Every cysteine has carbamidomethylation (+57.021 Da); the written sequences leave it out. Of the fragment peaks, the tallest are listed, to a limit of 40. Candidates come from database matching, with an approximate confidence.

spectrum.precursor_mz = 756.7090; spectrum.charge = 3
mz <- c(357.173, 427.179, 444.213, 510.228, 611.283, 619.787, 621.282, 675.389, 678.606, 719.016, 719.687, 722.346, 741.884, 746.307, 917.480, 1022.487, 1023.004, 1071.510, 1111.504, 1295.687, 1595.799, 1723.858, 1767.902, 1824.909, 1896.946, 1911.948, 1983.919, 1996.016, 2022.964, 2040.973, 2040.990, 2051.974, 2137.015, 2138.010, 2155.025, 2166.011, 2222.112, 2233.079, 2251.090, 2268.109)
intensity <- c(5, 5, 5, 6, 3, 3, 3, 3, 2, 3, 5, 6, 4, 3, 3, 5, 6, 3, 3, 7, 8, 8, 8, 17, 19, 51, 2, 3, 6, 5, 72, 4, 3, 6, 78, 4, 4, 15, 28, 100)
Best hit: INESTQNWHQLEN[-17.0265]IGNFIK (confidence 0.30); or INESTQNWHQLENIGN[-17.0265]FIK (confidence 0.30)
What each peak is (top candidate): 357.173 = b3 | 427.179 = b4-NH3 | 444.213 = b4 | 619.787 = b10^2 | 719.016 = y18^3 | 917.480 = y8 | 1295.687 = y11 | 1595.799 = y13 | 1723.858 = y14 | 1824.909 = y15 | 1911.948 = y16 | 2022.964 = y17-H2O | 2040.973 = y17 | 2137.015 = y18-H2O | 2138.010 = y18-NH3 | 2155.025 = y18 | 2268.109 = prec

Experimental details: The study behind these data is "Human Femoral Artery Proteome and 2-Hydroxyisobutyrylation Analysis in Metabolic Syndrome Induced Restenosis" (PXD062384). The origin of the sample is Homo sapiens. Proteolysis: trypsin. The data come from timsTOF Pro. Note that fragments of known charge are reported as if singly charged.